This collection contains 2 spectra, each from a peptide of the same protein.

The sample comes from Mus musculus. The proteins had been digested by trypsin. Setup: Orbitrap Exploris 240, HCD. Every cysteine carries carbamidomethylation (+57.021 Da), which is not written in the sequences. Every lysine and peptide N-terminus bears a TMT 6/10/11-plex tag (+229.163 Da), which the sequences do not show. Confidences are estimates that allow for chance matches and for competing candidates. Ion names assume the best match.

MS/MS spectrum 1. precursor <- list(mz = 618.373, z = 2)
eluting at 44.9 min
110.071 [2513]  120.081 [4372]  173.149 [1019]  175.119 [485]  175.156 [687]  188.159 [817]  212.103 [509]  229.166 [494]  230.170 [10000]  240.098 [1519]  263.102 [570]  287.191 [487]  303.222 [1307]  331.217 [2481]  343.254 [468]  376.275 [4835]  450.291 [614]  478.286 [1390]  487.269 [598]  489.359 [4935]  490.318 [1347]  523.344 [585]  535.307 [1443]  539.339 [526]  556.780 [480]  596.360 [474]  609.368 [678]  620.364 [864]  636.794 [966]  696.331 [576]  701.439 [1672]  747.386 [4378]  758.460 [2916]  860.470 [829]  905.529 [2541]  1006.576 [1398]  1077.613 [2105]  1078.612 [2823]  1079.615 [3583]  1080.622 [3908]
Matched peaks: tag ion (230.170), y2 (489.359), y1 (376.275), b5 (747.386), immonium F (120.081), y5 (758.460), y6 (905.529), b1 (331.217), y4 (701.439), b3 (535.307), b2 (478.286), a1 (303.222), b6 (860.470), precursor-H2O++ (609.368), a2 (450.291)
Suggested sequence: TFGPDLK 0.99

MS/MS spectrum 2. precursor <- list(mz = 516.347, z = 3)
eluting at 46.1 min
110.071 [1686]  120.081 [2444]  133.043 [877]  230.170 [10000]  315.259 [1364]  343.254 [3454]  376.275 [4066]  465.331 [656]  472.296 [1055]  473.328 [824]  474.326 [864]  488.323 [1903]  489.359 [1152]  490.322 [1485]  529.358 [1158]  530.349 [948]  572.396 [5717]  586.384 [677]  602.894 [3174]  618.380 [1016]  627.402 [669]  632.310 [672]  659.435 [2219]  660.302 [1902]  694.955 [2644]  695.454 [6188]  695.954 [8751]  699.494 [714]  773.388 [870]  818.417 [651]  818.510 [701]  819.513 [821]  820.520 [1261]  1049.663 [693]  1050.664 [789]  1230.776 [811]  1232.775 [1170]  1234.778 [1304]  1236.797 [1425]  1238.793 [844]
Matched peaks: tag ion (230.170), y3 (572.396), y1 (376.275), b1 (343.254), y7++ (602.894), immonium F (120.081), b5++ (488.323), b2 (490.322), a1 (315.259), y6++ (529.358), b4 (618.380), b7++ (586.384), y4++ (465.331)
Suggested sequence: LFGAKPVK 0.99

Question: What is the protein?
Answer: Alpha-2-antiplasmin (Serpinf2, Q61247).

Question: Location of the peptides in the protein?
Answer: LFGAKPVK (185-192), TFGPDLK (469-475).

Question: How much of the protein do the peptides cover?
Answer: Sequence coverage is 3% (15 of 491 residues).